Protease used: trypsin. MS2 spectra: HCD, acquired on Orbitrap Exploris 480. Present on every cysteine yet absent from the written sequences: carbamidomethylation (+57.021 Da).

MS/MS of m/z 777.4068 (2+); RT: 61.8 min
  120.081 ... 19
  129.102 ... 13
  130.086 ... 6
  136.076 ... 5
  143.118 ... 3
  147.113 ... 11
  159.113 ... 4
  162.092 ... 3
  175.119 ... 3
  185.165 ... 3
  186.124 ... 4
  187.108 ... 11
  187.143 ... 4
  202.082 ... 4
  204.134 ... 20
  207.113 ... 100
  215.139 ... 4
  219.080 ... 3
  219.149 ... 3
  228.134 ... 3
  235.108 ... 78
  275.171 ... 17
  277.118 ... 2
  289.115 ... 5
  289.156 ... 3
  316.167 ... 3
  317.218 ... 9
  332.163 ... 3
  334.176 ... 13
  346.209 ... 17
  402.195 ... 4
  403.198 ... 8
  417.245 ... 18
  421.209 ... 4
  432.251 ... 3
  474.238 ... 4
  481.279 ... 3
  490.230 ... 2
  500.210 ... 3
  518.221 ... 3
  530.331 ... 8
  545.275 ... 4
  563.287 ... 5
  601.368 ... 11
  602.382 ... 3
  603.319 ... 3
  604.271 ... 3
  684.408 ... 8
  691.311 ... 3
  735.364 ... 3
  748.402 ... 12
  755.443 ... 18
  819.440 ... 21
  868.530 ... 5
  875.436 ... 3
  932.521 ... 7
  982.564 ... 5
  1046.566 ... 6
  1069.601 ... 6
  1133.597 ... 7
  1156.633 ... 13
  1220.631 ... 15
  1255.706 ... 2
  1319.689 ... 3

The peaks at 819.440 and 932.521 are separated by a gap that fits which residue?
For a gap of 113.081, the match is leucine or isoleucine (L/I), with residue mass 113.084.

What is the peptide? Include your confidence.
SFVSSNLAM(ox)ALAAAGK
Conf.: 0.99

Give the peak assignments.
F immonium: 120.081
y1-H2O: 129.102
y1-NH3: 130.086
y1: 147.113
y2-H2O: 186.124
y2-NH3: 187.108
internal SN: 202.082
y2: 204.134
a2: 207.113
internal AM(ox): 219.080
internal NL: 228.134
b2: 235.108
y3: 275.171
internal SSN: 289.115
b3-H2O: 316.167
internal LAM(ox): 332.163
b3: 334.176
y4: 346.209
b4-H2O: 403.198
y5: 417.245
b4: 421.209
b5-H2O: 490.230
y6: 530.331
y7: 601.368
b6-H2O: 604.271
y8-CH4SO: 684.408
b7: 735.364
y8: 748.402
y9-CH4SO: 755.443
y9: 819.440
y10-CH4SO: 868.530
y10: 932.521
y11-CH4SO: 982.564
y11: 1046.566
y12-CH4SO: 1069.601
y12: 1133.597
y13-CH4SO: 1156.633
y13: 1220.631
y14-CH4SO: 1255.706
y14: 1319.689

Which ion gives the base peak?
Assignment for m/z 207.113: a2, i.e. the first 2 residues (SF), charge 1+, minus CO.

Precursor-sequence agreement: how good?
m/z calculated: 777.4032. Resulting error: +4.6 ppm.

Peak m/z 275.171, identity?
The ion observed at m/z 275.171 is y3. It represents the last 3 residues (AGK), charge 1+.